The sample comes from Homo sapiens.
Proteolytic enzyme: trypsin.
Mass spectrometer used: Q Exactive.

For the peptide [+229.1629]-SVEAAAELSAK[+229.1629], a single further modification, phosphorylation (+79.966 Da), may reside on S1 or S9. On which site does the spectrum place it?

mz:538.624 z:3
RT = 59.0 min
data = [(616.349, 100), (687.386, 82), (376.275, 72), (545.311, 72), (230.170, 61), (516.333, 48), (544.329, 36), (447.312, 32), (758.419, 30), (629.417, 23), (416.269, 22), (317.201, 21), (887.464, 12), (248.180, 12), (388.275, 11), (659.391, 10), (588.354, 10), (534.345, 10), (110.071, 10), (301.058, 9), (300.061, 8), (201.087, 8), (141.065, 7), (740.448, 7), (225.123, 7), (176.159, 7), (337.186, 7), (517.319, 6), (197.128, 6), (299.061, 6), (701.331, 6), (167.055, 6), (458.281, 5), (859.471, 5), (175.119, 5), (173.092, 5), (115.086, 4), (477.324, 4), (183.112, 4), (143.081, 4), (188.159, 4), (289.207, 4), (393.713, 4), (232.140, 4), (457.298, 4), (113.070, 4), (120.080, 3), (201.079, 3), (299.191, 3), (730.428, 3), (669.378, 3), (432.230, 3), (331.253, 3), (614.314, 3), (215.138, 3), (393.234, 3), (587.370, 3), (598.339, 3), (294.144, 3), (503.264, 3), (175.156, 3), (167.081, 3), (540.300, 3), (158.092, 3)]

The evidence from b3 at 545.311, b4 at 616.349 and b5 at 687.386 fits S9 and not S1. The modification is on S9: [+229.1629]-SVEAAAELS[+79.9663]AK[+229.1629].

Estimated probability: 99%
Fragment annotation: 376.275 [y1]; 447.312 [y2]; 614.314 [y3]; 317.201 [b1]; 416.269 [b2]; 545.311 [b3]; 616.349 [b4]; 687.386 [b5]; 758.419 [b6]; 887.464 [b7]; 516.333 [y3-H3PO4]; 629.417 [y4-H3PO4]; 598.339 [b4-H2O]; 669.378 [b5-H2O]; 289.207 [a1]; 388.275 [a2]; 517.319 [a3]; 588.354 [a4]; 659.391 [a5]; 730.428 [a6]; 859.471 [a7]; 115.086 [internal AA-CO]; 143.081 [internal AA]; 173.092 [internal EA-CO]; 201.087 [internal EA]; 230.170 [tag ion]